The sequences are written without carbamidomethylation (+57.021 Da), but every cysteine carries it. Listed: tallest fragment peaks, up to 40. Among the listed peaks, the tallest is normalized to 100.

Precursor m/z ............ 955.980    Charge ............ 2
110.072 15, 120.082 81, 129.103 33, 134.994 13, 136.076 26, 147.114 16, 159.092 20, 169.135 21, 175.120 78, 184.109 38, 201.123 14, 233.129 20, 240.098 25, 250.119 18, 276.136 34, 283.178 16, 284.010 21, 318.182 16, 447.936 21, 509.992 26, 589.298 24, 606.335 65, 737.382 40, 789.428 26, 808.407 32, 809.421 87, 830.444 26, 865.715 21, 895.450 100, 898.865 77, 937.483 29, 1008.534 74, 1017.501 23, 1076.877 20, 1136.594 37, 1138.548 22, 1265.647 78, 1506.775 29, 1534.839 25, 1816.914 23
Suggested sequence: FQQQLEQLSAMGFLNR at M+1
Certainty: good
Calculated mass: 1908.9516 Da; Protein: Ubiquilin-1 (UBQLN1, Q9UMX0); Protein positions: 547-562; Precursor neutral mass: 1909.945 Da (M+1 peak)
Fragment annotation: 895.450 y8 | 809.421 y14-NH3++ | 120.082 imm. F | 1265.647 y11 | 175.120 y1 | 1008.534 y9 | 606.335 y5 | 737.382 y6 | 1136.594 y10 | 276.136 b2 | 808.407 y7 | 1506.775 y13 | 318.182 internal GFL | 201.123 internal LS

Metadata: Sample from Homo sapiens. Digestion of the proteins employed trypsin. Fragmentation | HCD.